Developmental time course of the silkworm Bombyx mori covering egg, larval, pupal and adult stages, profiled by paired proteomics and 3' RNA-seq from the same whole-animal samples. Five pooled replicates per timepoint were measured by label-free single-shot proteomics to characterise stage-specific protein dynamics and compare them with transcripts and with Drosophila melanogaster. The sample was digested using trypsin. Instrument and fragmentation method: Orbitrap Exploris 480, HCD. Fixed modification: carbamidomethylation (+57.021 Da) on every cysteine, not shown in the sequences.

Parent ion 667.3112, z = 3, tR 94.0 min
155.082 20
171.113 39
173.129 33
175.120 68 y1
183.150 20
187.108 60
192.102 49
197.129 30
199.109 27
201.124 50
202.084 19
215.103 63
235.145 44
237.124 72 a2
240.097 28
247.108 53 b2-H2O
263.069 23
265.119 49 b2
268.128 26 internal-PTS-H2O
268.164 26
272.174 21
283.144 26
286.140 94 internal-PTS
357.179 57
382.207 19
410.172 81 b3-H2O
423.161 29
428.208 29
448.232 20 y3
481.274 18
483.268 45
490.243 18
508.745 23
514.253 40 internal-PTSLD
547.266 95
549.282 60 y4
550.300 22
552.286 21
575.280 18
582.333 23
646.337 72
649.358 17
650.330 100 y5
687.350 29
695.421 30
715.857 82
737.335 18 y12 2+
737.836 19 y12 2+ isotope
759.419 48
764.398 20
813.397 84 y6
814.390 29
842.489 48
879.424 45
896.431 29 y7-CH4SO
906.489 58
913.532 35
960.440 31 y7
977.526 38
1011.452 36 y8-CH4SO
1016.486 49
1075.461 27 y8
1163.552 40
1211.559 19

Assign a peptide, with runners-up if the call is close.
1. YTYVPTSLDM(ox)YTTCLR: very strong